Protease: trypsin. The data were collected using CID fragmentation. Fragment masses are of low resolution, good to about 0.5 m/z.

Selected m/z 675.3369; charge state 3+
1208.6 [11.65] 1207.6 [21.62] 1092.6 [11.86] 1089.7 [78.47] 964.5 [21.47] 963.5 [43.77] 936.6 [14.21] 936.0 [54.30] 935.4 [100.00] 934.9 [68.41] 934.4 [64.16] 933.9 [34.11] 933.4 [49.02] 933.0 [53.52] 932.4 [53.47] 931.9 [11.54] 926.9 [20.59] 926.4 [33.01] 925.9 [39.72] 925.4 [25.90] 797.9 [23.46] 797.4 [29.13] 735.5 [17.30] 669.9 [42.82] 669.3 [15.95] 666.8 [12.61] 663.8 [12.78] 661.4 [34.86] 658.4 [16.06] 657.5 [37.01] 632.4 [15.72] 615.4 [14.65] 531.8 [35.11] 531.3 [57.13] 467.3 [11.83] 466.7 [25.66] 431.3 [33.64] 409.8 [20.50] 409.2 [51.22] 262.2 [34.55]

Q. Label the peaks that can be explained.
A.
mz,ion
409.2,y(7)^2+
431.3,y(4)
466.7,y(8)^2+
531.3,y(9)^2+
661.4,y(6)
669.3,parent-18^3+
735.5,b(4)
797.4,b(11)^2+
925.9,b(14)^2+
932.4,y(8)
963.5,b(6)
964.5,b(6) M+1
1092.6,b(7)
1207.6,b(8)
1208.6,b(8) M+1

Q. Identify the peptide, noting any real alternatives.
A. (tmtpro)-QSSQLDEDRTEAANR - very strong

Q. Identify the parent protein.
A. Serine-protein kinase ATM (ATM, Q13315), residues 2590 to 2604.

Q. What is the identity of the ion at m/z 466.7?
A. Peak m/z 466.7 -> y(8)^2+: the last 8 residues (DRTEAANR), charge 2+.